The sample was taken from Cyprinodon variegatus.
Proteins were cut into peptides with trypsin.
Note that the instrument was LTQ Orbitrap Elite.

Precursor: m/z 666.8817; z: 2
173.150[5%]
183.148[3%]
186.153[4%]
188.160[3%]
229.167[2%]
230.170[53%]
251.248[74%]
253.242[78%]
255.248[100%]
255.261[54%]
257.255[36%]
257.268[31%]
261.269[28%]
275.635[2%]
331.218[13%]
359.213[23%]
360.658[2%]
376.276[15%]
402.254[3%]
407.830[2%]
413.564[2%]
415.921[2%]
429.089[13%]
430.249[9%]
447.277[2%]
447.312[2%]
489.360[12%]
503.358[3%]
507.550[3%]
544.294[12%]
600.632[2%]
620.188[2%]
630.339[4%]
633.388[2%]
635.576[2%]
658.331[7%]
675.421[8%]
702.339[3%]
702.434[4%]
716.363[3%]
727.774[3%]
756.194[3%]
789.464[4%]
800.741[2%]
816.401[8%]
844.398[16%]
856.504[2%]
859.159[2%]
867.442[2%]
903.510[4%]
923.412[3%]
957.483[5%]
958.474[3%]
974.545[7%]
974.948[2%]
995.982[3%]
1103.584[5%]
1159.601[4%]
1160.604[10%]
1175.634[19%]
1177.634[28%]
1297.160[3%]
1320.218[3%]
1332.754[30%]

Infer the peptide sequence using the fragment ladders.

The precursor's neutral mass is 1331.749 Da, given m/z 666.8817 and charge 2+.

The y series is read from the C-terminus and starts from water plus a proton (19.018):
y1 376.276: +357.258 = K(+229.16)
y2 489.360: +113.084 = L/I
y 675.421: +186.061 = a gap that may be W, or A + D, or E + G (this step gives no order)
y 789.464: +114.043 = N
y 903.510: +114.046 = N
y 974.545: +71.035 = A
Spacing between the final y ion and MH+: 358.21 = E with the terminal +229.16

b series read N-terminus first; origin at a proton (1.007):
b1 359.213: +358.206 = E with the terminal +229.16
b2 430.249: +71.036 = A
b3 544.294: +114.045 = N
b4 658.331: +114.037 = N
b 844.398: +186.067 = a gap that may be W, or A + D, or E + G (this step gives no order)
b 957.483: +113.085 = L/I
Last b ion to MH+ minus water: 357.26 = K(+229.16)

These singly charged ions give only part of the sequence: (+229.16)-EANN[186.067 Da]LK(+229.16). I and L are not distinguished.

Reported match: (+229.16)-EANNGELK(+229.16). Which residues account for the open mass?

GE weighs 186.064, for the gap of 186.067.
The peptide's calculated mass is 1331.745 Da.

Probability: 99%
Ions assigned: 376.28 [y1 +K(+229.16)]; 489.36 [y2 +L]; 675.42 [y4 +GE]; 789.46 [y5 +N]; 903.51 [y6 +N]; 974.55 [y7 +A]; 359.21 [b1 +(+229.16)-E]; 430.25 [b2 +A]; 544.29 [b3 +N]; 658.33 [b4 +N]; 844.40 [b6 +GE]; 957.48 [b7 +L]; 331.22 [a1]; 402.25 [a2]; 630.34 [a4]; 816.40 [a6]; 1332.75 [prec]; 230.17 [cleaved tag]